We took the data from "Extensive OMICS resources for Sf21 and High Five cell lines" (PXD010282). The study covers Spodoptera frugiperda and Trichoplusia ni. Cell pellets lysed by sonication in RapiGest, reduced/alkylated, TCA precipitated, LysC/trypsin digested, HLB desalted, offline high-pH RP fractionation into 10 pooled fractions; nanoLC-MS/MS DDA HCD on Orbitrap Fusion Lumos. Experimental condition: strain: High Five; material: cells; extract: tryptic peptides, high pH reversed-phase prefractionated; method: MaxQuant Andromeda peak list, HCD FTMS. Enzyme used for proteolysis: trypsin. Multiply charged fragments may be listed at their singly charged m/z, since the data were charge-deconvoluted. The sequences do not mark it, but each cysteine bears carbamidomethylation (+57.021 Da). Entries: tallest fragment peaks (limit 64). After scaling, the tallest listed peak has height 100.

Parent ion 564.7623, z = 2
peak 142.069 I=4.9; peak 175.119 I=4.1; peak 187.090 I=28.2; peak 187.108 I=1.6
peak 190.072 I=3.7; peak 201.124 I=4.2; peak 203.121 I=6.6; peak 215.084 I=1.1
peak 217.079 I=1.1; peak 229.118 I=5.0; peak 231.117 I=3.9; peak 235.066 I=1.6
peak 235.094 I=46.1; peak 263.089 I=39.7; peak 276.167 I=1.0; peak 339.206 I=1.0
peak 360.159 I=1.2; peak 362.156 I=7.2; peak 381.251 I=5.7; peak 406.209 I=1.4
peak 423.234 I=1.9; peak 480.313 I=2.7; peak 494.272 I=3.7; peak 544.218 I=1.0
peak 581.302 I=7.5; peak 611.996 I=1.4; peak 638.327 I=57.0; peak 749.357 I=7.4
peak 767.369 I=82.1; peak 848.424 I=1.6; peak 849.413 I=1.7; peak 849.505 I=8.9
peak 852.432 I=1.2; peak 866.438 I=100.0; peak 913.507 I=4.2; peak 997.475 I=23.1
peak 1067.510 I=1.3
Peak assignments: 866.438: y8, 767.369: y7, 638.327: y6, 235.094: a2, 263.089: b2, 997.475: y9, 581.302: y5, 749.357: y7-H2O, 362.156: b3, 203.121: internal MV-CO, 229.118: internal VE, 201.124: internal VE-CO, 175.119: y1, 231.117: internal MV, 494.272: y4, 423.234: y3, 849.413: y8-NH3, 848.424: y8-H2O, 406.209: y3-NH3, 360.159: internal MVE, 276.167: y2
Ranking: {"MMVEGSAFTR": "99%"}
Chemical formula: C47H77N13O15S2
Backbone bonds with an ion: 9 of 9
Neutral mass: 1127.510 Da
Stretches of unproven order: none